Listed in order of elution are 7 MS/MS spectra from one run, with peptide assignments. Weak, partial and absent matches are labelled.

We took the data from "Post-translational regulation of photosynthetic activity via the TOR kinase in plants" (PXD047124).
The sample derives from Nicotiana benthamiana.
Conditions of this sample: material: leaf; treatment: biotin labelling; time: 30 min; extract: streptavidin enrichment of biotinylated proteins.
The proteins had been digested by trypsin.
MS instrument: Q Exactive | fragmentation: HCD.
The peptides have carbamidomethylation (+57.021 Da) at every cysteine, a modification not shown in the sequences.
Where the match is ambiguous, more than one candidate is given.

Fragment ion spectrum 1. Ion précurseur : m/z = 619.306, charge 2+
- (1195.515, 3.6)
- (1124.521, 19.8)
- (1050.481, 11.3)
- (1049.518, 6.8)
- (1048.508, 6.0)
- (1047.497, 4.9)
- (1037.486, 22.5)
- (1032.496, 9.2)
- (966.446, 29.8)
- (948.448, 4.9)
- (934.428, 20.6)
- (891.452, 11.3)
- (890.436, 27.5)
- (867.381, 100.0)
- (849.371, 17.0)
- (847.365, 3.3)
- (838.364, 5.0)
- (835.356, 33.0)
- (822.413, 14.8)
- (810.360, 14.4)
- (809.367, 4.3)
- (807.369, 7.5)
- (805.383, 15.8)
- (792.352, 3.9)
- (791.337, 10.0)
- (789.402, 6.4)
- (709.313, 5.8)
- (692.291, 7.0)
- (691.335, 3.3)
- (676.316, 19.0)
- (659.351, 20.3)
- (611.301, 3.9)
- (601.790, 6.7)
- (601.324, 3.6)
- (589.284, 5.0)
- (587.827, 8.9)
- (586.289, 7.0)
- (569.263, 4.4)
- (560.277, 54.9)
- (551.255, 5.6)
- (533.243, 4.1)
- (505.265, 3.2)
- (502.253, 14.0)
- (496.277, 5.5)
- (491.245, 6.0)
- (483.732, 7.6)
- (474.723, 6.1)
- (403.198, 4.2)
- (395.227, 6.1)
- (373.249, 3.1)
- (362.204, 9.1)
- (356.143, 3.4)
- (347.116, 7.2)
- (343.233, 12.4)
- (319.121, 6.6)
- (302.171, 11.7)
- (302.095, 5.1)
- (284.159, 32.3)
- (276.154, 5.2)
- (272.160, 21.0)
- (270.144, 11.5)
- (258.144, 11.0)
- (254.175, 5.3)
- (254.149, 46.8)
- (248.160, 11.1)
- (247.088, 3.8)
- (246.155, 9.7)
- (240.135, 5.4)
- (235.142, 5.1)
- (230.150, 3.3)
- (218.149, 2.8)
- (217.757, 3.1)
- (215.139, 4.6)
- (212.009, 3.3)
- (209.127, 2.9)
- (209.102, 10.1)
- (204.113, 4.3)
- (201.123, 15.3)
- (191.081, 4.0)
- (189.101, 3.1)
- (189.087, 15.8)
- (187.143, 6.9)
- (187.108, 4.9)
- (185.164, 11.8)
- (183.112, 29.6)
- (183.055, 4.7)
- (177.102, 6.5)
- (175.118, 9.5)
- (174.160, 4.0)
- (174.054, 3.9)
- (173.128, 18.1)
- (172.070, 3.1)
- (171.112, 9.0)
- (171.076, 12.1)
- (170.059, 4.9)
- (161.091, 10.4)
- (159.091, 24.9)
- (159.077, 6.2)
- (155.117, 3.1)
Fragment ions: 248.160 = y2; 362.204 = y3; 491.245 = y4; 709.313 = y5; 810.360 = y6; 867.381 = y7; 966.446 = y8; 483.732 = y8++; 1037.486 = y9; 1124.521 = y10; 201.123 = b2; 272.160 = b3; 230.150 = y2-H2O; 692.291 = y5-NH3; 792.352 = y6-H2O; 849.371 = y7-H2O; 948.448 = y8-H2O; 474.723 = y8-H2O++; 183.112 = b2-H2O; 254.149 = b3-H2O; 173.128 = a2; 240.135 = SAV-H2O internal; 258.144 = SAV internal; 159.091 = imm(W)
Candidates, best first: {"LSAVGTW[Dioxidation]ENTK": 0.90}
Mods: dioxidation on W7; Backbone bonds with an ion: 9 of 10; From protein: Remorin (LOC107810092, A0A076L1Z5); Order not shown by the fragments: T10-K11

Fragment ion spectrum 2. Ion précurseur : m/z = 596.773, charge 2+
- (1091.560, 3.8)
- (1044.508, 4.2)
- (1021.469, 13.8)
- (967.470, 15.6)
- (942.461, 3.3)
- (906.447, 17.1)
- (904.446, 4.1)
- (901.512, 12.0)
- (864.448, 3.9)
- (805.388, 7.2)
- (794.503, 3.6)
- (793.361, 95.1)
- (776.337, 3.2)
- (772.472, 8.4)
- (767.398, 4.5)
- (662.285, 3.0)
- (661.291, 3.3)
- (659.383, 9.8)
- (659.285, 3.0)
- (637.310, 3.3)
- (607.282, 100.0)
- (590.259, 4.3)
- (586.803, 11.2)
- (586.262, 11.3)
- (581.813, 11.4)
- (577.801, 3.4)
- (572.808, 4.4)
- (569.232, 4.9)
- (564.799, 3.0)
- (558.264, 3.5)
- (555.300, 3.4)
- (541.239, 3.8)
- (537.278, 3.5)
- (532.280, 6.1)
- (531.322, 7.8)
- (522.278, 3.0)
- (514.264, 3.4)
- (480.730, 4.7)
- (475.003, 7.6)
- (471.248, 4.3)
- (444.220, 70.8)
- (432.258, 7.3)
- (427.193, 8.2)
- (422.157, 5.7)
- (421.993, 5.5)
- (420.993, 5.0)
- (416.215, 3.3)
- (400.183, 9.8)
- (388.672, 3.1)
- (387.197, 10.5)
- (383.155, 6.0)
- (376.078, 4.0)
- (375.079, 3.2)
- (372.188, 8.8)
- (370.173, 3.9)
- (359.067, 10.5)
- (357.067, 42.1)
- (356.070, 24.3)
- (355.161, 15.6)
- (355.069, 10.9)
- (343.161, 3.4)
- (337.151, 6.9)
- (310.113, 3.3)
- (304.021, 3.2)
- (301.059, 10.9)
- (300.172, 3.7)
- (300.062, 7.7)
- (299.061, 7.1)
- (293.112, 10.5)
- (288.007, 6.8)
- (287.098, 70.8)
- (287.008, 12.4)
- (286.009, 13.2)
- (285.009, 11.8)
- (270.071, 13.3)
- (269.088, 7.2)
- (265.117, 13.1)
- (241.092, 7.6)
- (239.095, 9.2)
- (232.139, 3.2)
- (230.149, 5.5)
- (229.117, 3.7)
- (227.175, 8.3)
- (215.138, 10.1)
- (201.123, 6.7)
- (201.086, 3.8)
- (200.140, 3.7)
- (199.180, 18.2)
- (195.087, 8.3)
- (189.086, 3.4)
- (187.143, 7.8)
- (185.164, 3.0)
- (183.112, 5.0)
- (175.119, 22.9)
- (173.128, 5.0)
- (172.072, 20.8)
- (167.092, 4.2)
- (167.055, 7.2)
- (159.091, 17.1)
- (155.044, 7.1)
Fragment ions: 175.119 = y1; 387.197 = y3; 444.220 = y4; 607.282 = y5; 793.361 = y6; 906.447 = y7; 1021.469 = y8; 172.072 = b2; 287.098 = b3; 400.183 = b4; 586.262 = b5; 370.173 = y3-NH3; 427.193 = y4-NH3; 590.259 = y5-NH3; 776.337 = y6-NH3; 388.672 = y6-NH3++; 155.044 = b2-NH3; 269.088 = b3-H2O; 270.071 = b3-NH3; 383.155 = b4-NH3; 569.232 = b5-NH3; 372.188 = a4; 558.264 = a5; 201.123 = DL-CO internal; 229.117 = DL internal; 300.172 = LW internal; 343.161 = NDL internal; 159.091 = imm(W)
Candidates, best first: {"GNDLWYGPDR": 0.99}
Mods: none; Backbone bonds with an ion: 7 of 9; From protein: Chlorophyll a-b binding protein, chloroplastic (LOC104242912, A0A1U7XZL5); Termini: one end was not made by the enzyme; Order not shown by the fragments: G1-N2, P8-D9

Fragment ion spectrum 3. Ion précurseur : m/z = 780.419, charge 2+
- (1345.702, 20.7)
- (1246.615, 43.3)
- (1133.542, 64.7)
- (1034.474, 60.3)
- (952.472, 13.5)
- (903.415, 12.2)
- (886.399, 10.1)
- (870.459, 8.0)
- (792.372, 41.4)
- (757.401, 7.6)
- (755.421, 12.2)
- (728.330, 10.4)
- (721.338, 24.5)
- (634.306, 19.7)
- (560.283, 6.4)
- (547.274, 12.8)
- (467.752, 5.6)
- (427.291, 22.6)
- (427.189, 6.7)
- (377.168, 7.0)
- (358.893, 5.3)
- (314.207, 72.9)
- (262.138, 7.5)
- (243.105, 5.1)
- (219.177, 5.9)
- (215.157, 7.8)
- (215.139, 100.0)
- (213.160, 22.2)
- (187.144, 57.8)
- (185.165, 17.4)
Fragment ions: nothing assigned
Candidates, best first: unidentified

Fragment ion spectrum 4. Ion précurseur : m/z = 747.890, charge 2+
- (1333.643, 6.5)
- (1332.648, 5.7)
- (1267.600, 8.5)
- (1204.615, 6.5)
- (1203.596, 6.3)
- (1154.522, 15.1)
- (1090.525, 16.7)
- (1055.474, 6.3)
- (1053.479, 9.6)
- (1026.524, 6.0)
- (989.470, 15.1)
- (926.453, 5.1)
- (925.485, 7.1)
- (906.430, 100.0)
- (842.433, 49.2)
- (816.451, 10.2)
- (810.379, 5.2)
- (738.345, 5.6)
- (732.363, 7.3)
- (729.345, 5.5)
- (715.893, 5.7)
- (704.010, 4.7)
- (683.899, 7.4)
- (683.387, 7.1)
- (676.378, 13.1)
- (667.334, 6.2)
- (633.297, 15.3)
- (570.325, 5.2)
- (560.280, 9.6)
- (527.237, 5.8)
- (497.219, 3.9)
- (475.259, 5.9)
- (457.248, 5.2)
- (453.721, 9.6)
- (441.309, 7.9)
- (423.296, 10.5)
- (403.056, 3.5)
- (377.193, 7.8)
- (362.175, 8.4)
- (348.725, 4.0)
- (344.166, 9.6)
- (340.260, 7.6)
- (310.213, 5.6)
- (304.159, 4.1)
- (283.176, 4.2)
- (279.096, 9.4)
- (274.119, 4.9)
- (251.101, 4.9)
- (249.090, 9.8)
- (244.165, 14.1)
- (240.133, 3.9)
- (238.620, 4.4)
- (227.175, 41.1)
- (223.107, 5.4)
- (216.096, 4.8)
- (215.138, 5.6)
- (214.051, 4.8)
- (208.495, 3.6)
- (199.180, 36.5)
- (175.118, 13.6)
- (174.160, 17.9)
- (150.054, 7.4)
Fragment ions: 175.118 = y1; 304.159 = y2; 906.430 = y8; 453.721 = y8++; 1053.479 = y9; 527.237 = y9++; 1154.522 = y10; 1267.600 = y11; 227.175 = b2; 340.260 = b3; 441.309 = b4; 989.470 = y9-CH4SO; 1090.525 = y10-CH4SO; 1203.596 = y11-CH4SO; 423.296 = b4-H2O; 570.325 = b5-H2O; 199.180 = a2; 215.138 = IT internal; 249.090 = TM[Oxidation] internal; 344.166 = ITM[Oxidation]-H2O internal; 362.175 = ITM[Oxidation] internal; 475.259 = IITM[Oxidation] internal
Candidates, best first: {"LIITM[Oxidation]PSSMSLER isolated at M+1": 0.99}
Mods: oxidation on M5; Backbone bonds with an ion: 6 of 12; Order not shown by the fragments: P6-L11

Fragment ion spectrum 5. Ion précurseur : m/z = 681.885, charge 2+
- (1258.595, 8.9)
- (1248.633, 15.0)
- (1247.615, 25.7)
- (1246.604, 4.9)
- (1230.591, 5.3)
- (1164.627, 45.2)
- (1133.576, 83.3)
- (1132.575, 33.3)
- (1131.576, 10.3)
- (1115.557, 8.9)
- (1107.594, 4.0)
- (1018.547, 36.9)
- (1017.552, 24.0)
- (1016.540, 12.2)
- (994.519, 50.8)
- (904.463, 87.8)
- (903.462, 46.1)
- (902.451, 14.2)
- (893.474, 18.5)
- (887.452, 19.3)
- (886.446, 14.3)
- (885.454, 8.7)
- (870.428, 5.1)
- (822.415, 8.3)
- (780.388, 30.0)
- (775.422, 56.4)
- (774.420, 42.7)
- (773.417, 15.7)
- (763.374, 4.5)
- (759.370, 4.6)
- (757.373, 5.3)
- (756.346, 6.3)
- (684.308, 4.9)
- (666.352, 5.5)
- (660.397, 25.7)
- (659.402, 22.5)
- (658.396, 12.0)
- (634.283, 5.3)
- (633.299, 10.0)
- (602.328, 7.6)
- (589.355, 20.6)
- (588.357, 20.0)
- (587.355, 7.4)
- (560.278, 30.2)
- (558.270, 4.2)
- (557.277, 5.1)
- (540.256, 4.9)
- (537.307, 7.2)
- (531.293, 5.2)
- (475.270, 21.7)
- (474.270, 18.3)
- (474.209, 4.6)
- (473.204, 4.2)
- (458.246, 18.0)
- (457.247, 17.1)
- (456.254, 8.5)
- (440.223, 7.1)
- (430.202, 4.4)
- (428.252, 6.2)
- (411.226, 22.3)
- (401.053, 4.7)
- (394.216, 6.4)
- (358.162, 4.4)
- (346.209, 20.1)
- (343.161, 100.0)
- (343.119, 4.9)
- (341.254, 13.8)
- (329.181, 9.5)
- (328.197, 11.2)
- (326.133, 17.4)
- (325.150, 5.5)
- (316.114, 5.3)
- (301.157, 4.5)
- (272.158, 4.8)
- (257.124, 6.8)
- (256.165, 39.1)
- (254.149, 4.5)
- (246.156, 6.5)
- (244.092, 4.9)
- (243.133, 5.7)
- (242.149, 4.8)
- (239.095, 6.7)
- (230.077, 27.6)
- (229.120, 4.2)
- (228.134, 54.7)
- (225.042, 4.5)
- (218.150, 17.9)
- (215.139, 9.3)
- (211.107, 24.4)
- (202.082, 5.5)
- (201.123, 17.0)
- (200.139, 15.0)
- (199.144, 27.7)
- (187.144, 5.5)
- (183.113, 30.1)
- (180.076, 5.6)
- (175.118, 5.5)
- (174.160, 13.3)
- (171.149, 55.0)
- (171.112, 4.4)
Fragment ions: 537.307 = y4; 666.352 = y5; 780.388 = y6; 893.474 = y7; 994.519 = y8; 1107.594 = y9; 1164.627 = y10; 199.144 = b2; 256.165 = b3; 171.149 = a2
Candidates, best first: {"VVGITINEYQVK": 0.99}
Mods: none; Backbone bonds with an ion: 7 of 11; Termini: one end was not made by the enzyme; Order not shown by the fragments: Y9-K12

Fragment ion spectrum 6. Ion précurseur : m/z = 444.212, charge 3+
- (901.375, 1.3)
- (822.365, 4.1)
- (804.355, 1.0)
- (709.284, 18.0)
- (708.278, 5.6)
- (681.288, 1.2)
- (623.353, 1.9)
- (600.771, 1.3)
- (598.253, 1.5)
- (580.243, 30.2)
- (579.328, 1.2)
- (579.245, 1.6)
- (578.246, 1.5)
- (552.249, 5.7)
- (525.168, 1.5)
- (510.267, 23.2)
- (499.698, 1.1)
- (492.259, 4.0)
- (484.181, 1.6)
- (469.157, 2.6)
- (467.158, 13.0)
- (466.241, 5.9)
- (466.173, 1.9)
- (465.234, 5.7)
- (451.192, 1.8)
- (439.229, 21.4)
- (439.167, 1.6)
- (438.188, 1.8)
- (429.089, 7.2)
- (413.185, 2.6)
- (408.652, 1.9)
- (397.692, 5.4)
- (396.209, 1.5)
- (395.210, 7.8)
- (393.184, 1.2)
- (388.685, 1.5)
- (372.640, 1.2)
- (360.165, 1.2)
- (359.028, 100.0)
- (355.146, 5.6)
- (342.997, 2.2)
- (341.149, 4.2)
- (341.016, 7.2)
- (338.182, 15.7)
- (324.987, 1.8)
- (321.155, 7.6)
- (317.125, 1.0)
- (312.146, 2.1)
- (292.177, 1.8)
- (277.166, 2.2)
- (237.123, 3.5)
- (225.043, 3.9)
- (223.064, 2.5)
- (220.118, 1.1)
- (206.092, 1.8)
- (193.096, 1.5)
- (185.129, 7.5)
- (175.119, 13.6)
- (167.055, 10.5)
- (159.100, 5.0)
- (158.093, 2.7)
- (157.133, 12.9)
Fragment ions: 175.119 = y1; 338.182 = y2; 439.229 = y3; 220.118 = y3++; 510.267 = y4; 623.353 = y5; 185.129 = b2; 708.278 = b6; 158.093 = y1-NH3; 321.155 = y2-NH3; 492.259 = y4-H2O; 157.133 = a2
Candidates, best first: {"LALDLEIATYR, carrying an iron(III) ion in place of three protons (+52.911 Da) at an undetermined site": 0.75, "LALDIEIATYR with an iron(III) ion in place of three protons (+52.911 Da); the site is not settled": 0.15}

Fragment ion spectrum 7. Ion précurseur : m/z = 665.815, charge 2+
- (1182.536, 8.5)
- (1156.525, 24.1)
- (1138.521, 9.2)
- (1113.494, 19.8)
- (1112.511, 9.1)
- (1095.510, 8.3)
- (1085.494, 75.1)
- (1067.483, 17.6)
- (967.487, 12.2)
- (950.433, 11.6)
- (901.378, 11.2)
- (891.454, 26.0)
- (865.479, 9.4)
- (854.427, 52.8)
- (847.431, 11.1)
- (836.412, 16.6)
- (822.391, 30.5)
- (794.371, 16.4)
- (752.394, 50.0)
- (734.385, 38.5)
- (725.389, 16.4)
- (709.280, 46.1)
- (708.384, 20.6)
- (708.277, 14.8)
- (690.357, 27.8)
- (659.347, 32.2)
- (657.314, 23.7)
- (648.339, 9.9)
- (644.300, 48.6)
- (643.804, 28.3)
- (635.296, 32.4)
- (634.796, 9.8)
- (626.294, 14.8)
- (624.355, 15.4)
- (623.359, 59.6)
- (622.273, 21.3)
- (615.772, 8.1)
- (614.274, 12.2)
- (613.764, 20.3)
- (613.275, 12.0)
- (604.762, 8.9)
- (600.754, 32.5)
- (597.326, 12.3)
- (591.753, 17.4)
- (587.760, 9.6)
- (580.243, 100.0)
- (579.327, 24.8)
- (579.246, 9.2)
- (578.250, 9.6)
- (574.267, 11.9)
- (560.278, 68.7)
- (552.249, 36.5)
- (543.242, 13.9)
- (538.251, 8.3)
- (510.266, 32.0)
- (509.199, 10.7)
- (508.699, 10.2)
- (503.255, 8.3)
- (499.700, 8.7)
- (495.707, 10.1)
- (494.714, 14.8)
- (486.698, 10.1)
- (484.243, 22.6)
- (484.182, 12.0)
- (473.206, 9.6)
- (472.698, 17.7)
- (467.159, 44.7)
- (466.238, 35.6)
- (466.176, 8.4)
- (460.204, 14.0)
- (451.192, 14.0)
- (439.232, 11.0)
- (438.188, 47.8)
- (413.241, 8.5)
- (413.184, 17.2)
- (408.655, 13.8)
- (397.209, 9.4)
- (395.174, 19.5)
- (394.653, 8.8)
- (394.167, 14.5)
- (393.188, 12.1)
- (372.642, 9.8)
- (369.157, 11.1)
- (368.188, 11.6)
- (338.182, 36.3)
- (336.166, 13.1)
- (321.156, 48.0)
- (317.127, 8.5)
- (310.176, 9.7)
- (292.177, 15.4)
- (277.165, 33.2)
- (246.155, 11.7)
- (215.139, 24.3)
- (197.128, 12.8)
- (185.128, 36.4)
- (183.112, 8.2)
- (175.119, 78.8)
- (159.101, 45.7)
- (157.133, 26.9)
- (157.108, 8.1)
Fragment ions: 175.119 = y1; 338.182 = y2; 439.232 = y3; 510.266 = y4; 623.359 = y5; 752.394 = y6; 865.479 = y7; 185.128 = b2; 708.277 = b6; 1156.525 = b10; 157.108 = y1-H2O; 321.156 = y2-NH3; 734.385 = y6-H2O; 368.188 = y6-NH3++; 508.699 = y8-NH3++; 600.754 = y10-NH3++; 157.133 = a2; 509.199 = y8-NH3++ isotope
Candidates, best first: {"LALDLEIATYR and an iron(III) ion in place of three protons (+52.911 Da), position not fixed by the fragments": 0.75, "LALDIEIATYR, carrying an iron(III) ion in place of three protons (+52.911 Da) at an undetermined site": 0.15}